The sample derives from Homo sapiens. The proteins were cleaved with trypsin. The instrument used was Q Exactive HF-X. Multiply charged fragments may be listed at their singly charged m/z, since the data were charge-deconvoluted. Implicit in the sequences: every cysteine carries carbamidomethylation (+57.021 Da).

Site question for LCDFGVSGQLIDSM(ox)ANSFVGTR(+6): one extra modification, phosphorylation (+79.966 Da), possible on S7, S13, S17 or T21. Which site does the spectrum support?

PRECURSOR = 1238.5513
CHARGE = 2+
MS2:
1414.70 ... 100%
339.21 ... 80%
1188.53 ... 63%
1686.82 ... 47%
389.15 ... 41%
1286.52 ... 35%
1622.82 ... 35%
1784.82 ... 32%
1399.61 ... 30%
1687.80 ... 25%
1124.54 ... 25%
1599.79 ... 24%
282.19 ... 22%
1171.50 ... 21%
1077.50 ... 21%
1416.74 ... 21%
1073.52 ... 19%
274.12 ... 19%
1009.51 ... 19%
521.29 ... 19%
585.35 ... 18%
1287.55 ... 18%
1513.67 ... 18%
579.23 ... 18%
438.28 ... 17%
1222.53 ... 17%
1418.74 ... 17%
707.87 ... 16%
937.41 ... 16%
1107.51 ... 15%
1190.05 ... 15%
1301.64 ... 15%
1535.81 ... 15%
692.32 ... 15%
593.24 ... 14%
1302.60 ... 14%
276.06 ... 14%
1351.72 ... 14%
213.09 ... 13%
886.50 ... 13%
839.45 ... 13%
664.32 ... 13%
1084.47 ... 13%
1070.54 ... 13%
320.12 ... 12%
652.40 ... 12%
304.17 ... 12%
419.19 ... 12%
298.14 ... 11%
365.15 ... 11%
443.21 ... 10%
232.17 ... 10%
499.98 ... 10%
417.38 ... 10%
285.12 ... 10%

Supporting ion data: y8 at 937.41 and y9 at 1084.47. Fit: S17, not S13. A modification at S17 accounts for y2 at 282.19, y3 at 339.21 and y5 at 585.35, whereas one at T21 does not. Localization to S17 is in line with y10 at 1171.50, y11 at 1286.52 and y12 at 1399.61; localization to S7 is not. Site: S17. Peptide: LCDFGVSGQLIDSM(ox)ANS(ph)FVGTR(+6).

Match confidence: high, 99%
Fragment ions: y2 = 282.19, y3 = 339.21, y4 = 438.28, y5 = 585.35, y8 = 937.41, y9 = 1084.47, y10 = 1171.50, y11 = 1286.52, y12 = 1399.61, y16 = 1784.82, b2 = 274.12, b3 = 389.15, b5 = 593.24, b6 = 692.32, b10 = 1077.50, y8-H3PO4 = 839.45, y10-H3PO4 = 1073.52, y11-H3PO4 = 1188.53, y11-CH4SO = 1222.53, y12-H3PO4 = 1301.64, y13-H3PO4 = 1414.70, y13-H3PO4++ = 707.87, y15-H3PO4 = 1599.79, y16-H3PO4 = 1686.82, internal-CD = 276.06, internal-FGV = 304.17, internal-DFG = 320.12, internal-DFGV = 419.19